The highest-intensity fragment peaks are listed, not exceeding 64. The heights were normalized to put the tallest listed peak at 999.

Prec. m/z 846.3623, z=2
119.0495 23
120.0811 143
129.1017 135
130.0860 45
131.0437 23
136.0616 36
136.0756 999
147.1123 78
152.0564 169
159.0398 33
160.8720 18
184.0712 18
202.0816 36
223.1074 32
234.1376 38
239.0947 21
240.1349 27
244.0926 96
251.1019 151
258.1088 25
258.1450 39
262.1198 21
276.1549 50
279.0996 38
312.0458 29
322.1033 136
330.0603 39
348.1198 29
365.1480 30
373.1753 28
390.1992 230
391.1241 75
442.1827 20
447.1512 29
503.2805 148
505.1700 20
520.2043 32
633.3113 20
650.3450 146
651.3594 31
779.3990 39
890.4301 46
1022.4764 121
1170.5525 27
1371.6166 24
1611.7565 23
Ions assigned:
  147.11 y1
  276.15 y2
  390.20 y3
  503.28 y4
  650.35 y5
  779.40 y6
  1022.48 y8
  159.04 b1
  322.10 b2
  129.10 y1-H2O
  130.09 y1-NH3
  258.15 y2-H2O
  373.18 y3-NH3
  890.43 y7-NH3
  391.12 b3-H2O
  505.17 b4-H2O
  131.04 a1
  184.07 internal-SN-H2O
  202.08 internal-SN
  223.11 internal-YS-CO
  244.09 internal-DQ
  251.10 internal-YS
  258.11 internal-QE
  262.12 internal-NF
  365.15 internal-YSN
  520.20 internal-FDQE
  120.08 F immonium
  136.08 Y immonium
Leading candidate: (+43.01)-DYSNFDQEFLNEK (almost certain)
Formula: C74H102N18O28
Calculated mass: 1690.7111 Da
Error: -0.6 ppm
Bonds covered: 9 of 12
Source protein: Protein kinase C delta type (PRKCD, Q05655)
Residues: 629-641

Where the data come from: The sample is from Homo sapiens. Experimental condition: material: lung tissue; clinical group: lung squamous cell carcinoma tumor; method: label-free LC-MS/MS, Q Exactive, basic reversed-phase fractionation; fraction: bRPLC fraction 05. The proteins underwent trypsin digestion. Precursor fragmentation: HCD.